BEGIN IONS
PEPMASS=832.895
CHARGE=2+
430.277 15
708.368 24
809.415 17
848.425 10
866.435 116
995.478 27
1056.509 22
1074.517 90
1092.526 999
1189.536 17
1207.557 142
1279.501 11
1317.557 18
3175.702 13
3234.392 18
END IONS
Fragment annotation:
430.277 → y4
708.368 → y6
809.415 → y7
848.425 → y8-H2O
866.435 → y8
995.478 → y9
1074.517 → y10-H2O
1092.526 → y10
1189.536 → y11-H2O
1207.557 → y11
Possible sequences:
1) VETQDPEGTYDALAR, very high, 99%
Mods: none
Molecular formula: C70H109N19O28
Calculated monoisotopic mass: 1663.7689 Da
Species: Clostridioides difficile
Order taken from the database: V1-Q4, Y10-D11, A12-R15

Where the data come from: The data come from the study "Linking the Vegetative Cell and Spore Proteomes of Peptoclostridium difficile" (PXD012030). Sampled organism(s): Clostridioides difficile 630. The study compares the proteomes of Peptoclostridium difficile vegetative cells and spores. 15N-labelled vegetative cells are mixed with unlabelled spores for relative quantification of proteins shared or specific to each cell form. Sample conditions: strain: 630; method: 15N metabolic labelling; ZIC-HILIC fractionation; nanoLC FT-ICR MS/MS. Protein digestion was performed with trypsin.